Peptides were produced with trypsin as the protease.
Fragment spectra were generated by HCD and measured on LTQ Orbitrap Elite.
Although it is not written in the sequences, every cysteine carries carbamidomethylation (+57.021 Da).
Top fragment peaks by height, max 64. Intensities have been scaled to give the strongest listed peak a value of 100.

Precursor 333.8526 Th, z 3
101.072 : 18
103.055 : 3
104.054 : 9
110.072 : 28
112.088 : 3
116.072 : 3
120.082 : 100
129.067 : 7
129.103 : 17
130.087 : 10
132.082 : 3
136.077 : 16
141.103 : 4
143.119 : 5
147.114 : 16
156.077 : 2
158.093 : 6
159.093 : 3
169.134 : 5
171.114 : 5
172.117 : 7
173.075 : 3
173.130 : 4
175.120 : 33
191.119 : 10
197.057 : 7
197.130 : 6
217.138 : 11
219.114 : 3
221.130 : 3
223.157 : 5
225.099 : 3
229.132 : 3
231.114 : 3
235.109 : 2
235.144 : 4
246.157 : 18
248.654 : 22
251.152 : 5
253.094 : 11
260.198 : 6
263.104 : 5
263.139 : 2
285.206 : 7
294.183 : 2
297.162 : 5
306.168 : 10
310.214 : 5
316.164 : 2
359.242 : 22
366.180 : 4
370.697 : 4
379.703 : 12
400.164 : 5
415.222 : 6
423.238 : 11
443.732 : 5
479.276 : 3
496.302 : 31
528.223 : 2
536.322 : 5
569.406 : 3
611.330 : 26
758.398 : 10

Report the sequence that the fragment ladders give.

Precursor m/z 333.8526 at 3+ works out to 998.536 Da neutral mass.

The y series goes from the C-terminus, and its starting value is water plus a proton (19.018):
y1 175.120: +156.102 = R
y2 246.157: +71.037 = A
y3 359.242: +113.085 = L/I
y4 496.302: +137.060 = H
y5 611.330: +115.028 = D
y6 758.398: +147.068 = F
Delta (MH+ - last y): 241.15 = perhaps L/I + Q (order unknown)

Sequence with mass gaps: [241.15]FDHLAR. L stands for leucine or isoleucine, which have the same mass.

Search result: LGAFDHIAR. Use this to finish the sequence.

Gap 241.15 -> LGA (241.143)
Its calculated mass is 998.530 Da, and the precursor gives 998.536.

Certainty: 99%
Matched peaks: 120.082 = imm F, 175.120 = y1, 496.302 = y4, 110.072 = imm H, 611.330 = y5, 359.242 = y3, 248.654 = y4++, 246.157 = y2, 101.072 = GA-CO internal, 379.703 = y6++, 253.094 = DH internal, 191.119 = AF-CO internal, 758.398 = y6, 306.168 = y5++, 129.067 = GA internal, 158.093 = y1-NH3, 415.222 = y7++, 443.732 = y8++, 251.152 = HI internal, 400.164 = FDH internal, 263.104 = FD internal, 297.162 = y5-H2O++, 143.119 = a2, 223.157 = HI-CO internal, 171.114 = b2, 370.697 = y6-H2O++, 366.180 = DHI internal, 225.099 = DH-CO internal, 112.088 = imm R-NH3, 479.276 = y4-NH3, 229.132 = y2-NH3, 219.114 = AF internal, 235.109 = FD-CO internal